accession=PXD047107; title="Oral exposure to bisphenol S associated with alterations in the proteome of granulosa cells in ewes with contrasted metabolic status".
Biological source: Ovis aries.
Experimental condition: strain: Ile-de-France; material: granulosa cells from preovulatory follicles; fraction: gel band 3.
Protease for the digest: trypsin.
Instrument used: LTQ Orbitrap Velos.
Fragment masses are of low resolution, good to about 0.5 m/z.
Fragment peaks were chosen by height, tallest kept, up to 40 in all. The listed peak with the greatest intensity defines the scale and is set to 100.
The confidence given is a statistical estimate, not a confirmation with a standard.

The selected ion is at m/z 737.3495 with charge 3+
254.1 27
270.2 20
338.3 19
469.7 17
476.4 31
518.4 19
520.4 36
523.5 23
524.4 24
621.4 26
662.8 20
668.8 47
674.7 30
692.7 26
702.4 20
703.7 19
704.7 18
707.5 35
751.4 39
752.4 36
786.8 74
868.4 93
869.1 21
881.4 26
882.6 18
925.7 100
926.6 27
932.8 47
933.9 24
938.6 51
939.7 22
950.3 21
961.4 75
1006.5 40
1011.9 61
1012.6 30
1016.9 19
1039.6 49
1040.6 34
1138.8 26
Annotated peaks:
y2 +YR: 338.3
y3 +K[Carbamidomethyl]: 523.5
y6 +END: 881.4
y7 +G: 938.6
y7²⁺: 469.7
y8 +T: 1039.6
y8²⁺: 520.4
y9 +V: 1138.8
y11²⁺ +FK: 707.5
y13²⁺ +AS: 786.8
y15²⁺ +DY: 925.7
y16²⁺ +A: 961.4
y17²⁺ +T: 1011.9
b5: 476.4
b6-H2O or y4-NH3: 621.4
y6 isotope: 882.6
y7 isotope: 939.7
y8 isotope: 1040.6
Candidate: TSTADYASFKVTGENDK[Carbamidomethyl]YR, likely; else TSTADYASFKVTGEND[Carbamidomethyl]KYR, unlikely
Too few site-determining ions to place the modification firmly.